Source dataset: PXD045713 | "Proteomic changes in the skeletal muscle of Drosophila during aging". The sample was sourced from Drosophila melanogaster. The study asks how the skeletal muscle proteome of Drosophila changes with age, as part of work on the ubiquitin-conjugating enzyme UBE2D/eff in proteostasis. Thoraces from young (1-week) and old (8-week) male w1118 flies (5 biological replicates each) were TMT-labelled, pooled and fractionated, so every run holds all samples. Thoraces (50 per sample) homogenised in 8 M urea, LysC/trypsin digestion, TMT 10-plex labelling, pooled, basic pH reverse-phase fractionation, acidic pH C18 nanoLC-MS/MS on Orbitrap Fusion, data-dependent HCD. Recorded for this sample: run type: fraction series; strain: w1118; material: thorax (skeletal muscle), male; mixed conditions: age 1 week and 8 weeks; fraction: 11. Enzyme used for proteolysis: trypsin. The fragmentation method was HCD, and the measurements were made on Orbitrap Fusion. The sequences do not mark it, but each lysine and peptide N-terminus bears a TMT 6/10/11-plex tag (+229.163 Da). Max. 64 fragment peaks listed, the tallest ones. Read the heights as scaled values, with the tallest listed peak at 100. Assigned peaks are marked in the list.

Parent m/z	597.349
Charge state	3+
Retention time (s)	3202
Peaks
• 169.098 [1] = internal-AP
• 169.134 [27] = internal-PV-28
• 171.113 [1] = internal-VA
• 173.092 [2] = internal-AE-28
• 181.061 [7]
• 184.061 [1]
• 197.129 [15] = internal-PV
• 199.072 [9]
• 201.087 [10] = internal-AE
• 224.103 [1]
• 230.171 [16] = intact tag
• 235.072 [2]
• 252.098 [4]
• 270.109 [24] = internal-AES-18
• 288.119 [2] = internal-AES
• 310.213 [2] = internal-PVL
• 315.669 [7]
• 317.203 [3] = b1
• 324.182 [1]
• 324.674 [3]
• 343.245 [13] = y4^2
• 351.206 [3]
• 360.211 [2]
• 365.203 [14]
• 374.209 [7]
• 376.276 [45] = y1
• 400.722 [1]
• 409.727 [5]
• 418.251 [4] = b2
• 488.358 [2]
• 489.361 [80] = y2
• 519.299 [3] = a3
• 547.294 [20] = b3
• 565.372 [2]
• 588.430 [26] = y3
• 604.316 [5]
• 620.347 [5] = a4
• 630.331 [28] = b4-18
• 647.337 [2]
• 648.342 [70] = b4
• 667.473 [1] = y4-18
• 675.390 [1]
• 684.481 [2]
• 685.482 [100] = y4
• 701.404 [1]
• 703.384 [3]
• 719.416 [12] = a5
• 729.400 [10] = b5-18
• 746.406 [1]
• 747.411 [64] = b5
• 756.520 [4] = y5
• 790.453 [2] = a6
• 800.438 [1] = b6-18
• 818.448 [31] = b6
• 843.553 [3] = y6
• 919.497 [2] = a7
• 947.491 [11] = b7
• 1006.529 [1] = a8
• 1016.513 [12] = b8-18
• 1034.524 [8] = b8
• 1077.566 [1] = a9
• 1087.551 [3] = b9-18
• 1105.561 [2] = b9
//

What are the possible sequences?
STETVAESAPVLK - high, 99%

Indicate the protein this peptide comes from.
Protein bangles and beads (bnb, P29746), residues 302 to 314.